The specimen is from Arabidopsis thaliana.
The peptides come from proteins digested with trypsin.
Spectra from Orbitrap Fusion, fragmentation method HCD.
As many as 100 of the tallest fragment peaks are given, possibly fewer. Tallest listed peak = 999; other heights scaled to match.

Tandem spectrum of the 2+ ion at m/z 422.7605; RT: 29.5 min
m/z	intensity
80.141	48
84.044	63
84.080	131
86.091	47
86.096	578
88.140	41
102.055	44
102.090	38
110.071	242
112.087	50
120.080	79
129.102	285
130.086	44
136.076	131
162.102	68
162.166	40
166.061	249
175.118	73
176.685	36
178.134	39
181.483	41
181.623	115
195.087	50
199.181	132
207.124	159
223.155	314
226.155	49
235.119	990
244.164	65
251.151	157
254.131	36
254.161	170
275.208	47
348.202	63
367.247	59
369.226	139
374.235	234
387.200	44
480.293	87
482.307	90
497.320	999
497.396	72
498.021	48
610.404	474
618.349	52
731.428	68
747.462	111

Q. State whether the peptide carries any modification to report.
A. None.

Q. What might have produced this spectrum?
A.
1. PHIPRPK (prob. 0.90)

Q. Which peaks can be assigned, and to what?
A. 84.080 [K-NH3 immonium]; 86.096 [L/I immonium]; 110.071 [H immonium]; 112.087 [R-NH3 immonium]; 129.102 [y1-H2O]; 130.086 [y1-NH3]; 207.124 [a2]; 223.155 [int HI-CO]; 226.155 [y2-H2O]; 235.119 [b2]; 244.164 [y2]; 251.151 [int HI]; 254.161 [int PR]; 348.202 [b3]; 367.247 [int IPR]; 374.235 [y6++]; 480.293 [y4-NH3]; 497.320 [y4]; 610.404 [y5]; 747.462 [y6]

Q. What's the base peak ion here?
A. m/z 497.320 is labelled y4, which refers to the last 4 residues (PRPK), charge 1+.